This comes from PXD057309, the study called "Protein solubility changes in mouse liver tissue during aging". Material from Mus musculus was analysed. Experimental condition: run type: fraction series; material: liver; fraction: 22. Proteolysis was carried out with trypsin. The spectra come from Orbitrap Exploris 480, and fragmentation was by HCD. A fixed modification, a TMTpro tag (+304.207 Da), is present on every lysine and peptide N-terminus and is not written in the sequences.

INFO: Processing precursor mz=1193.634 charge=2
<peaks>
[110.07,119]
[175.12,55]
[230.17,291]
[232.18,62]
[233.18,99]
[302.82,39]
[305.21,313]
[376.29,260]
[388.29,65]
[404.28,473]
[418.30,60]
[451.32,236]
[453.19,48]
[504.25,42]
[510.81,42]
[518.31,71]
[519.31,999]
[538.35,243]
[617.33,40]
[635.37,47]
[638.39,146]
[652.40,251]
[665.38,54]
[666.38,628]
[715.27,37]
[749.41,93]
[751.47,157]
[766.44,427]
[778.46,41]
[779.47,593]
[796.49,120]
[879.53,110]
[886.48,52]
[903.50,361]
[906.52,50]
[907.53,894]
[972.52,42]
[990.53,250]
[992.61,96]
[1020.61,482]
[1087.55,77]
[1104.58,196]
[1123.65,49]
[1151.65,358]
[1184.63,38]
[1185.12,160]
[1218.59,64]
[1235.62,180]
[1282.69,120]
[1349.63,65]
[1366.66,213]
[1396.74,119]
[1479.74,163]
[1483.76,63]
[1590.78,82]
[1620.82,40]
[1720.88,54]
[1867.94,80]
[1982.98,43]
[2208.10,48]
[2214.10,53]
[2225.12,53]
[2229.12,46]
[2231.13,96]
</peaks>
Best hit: VDFLQLMMNSHNNSK (confidence 0.99)
Modified residues: only the fixed ones | Bonds covered: 14 of 14 | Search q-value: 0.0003
Assigned peaks:
  110.07 Imm-H
  305.21 cleaved tag
  376.29 a1
  404.28 b1
  451.32 y1
  453.19 internal NSHN
  504.25 internal DFLQ
  519.31 b2
  538.35 y2
  635.37 y3-NH3
  638.39 a3
  652.40 y3
  666.38 b3
  749.41 y4-NH3
  751.47 a4
  766.44 y4
  779.47 b4
  879.53 a5
  886.48 y5-NH3
  903.50 y5
  907.53 b5
  972.52 y6-H2O
  990.53 y6
  992.61 a6
  1020.61 b6
  1087.55 y7-NH3
  1104.58 y7
  1123.65 a7
  1151.65 b7
  1184.63 p-H2O++
  1185.12 p-NH3++
  1218.59 y8-NH3
  1235.62 y8
  1282.69 b8
  1349.63 y9-NH3
  1366.66 y9
  1396.74 b9
  1479.74 y10
  1483.76 b10
  1590.78 y11-NH3
  1620.82 b11
  1720.88 y12
  1867.94 y13
  1982.98 y14